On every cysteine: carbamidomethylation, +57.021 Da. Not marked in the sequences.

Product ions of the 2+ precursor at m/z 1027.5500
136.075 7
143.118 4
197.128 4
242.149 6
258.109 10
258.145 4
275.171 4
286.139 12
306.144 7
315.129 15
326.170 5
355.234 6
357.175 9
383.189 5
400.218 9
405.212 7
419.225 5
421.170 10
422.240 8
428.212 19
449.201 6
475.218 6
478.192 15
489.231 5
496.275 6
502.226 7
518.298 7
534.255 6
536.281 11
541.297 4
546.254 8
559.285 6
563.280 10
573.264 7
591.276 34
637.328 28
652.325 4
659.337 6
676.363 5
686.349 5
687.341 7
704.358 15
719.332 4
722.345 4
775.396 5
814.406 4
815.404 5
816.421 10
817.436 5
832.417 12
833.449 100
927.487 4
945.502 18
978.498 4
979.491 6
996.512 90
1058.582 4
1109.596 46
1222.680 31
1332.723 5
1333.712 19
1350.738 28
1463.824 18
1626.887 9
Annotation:
275.171,y2 +QK
422.240,y3 +F
536.281,y4 +N
637.328,y5 +T
833.449,y7 +PV
996.512,y8 +Y
1109.596,y9 +I
1222.680,y10 +L
1350.738,y11 +Q
1463.824,y12 +I
1626.887,y13 +Y
286.139,b3 +GID
357.175,b4 +A
428.212,b5 +A
591.276,b6 +Y
704.358,b7 +I
832.417,b8 +Q
945.502,b9 +L
1058.582,b10 +I
405.212,y3-NH3
816.421,y7-NH3
978.498,y8-H2O
979.491,y8-NH3
1332.723,y11-H2O
1333.712,y11-NH3
573.264,b6-H2O
686.349,b7-H2O
814.406,b8-H2O
927.487,b9-H2O
143.118,a2
258.145,a3
400.218,a5
563.280,a6
676.363,a7
197.128,int PV
242.149,int IQ
258.109,int DAA
306.144,int AAY
355.234,int IQL
419.225,int AAYI
421.170,int DAAY
518.298,int YIQL
559.285,int PVTNF
687.341,int PVTNFQ
136.075,immonium Y
Proposed sequence: GIDAAYIQLIYPVTNFQK
Match confidence: very strong
Error: -1.5 ppm; Bonds covered: 13 of 17; Species: Homo sapiens

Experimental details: Sampled organism(s): Homo sapiens. Note that fragmentation was by HCD.